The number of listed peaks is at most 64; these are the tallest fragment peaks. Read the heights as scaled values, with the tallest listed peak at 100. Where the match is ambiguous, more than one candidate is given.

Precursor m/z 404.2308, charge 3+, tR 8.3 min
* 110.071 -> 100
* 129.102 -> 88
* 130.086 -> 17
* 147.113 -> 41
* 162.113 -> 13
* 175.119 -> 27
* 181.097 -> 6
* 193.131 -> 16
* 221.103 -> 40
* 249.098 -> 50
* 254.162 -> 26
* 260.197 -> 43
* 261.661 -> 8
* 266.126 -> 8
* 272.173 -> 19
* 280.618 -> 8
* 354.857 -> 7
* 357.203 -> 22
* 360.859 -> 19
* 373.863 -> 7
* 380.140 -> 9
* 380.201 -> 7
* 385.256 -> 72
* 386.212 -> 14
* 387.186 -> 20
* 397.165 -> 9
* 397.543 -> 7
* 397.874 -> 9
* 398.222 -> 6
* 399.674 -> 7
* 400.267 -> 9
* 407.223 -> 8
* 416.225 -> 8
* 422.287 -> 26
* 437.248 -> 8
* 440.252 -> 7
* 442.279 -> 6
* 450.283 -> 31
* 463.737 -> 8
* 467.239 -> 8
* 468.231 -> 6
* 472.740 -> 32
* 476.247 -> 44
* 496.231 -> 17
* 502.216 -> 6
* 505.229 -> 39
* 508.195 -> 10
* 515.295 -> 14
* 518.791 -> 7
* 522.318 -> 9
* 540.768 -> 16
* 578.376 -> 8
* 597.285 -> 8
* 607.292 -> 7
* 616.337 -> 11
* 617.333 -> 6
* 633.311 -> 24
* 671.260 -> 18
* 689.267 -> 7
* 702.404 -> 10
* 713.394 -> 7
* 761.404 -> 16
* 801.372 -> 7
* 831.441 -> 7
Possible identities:
1. RPPVKEEDLK, probability 99%
Calculated monoisotopic mass: 1209.6717 Da
Precursor error: -1.0 ppm
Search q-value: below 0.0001
Source protein: Musculoskeletal embryonic nuclear protein 1 (Mustn1, Q99JI1)
Organism: Mus musculus
Neutral mass: 1209.671 Da
Order not fixed by the main ion series: R1-P2, P3-V4, E6-D8
Peak labels:
129.102,y1-H2O
130.086,y1-NH3
147.113,y1
254.162,b2
260.197,y2
387.186,KEE internal
422.287,a4
450.283,b4
467.239,b8-H2O(2+)
476.247,b8(2+)
502.216,KEED internal
518.791,y9-H2O(2+)
578.376,b5
633.311,y5
761.404,y6

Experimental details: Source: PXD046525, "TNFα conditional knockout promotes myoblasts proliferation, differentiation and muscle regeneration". Source species: Mus musculus. Recorded for this sample: material: primary myoblasts; genotype: floxed control (Tnf flox); time: 2 days differentiation; extract: cytoplasmic protein fraction. The protein sample was treated with trypsin for digestion. How were the spectra acquired? On Orbitrap Exploris 480, using HCD.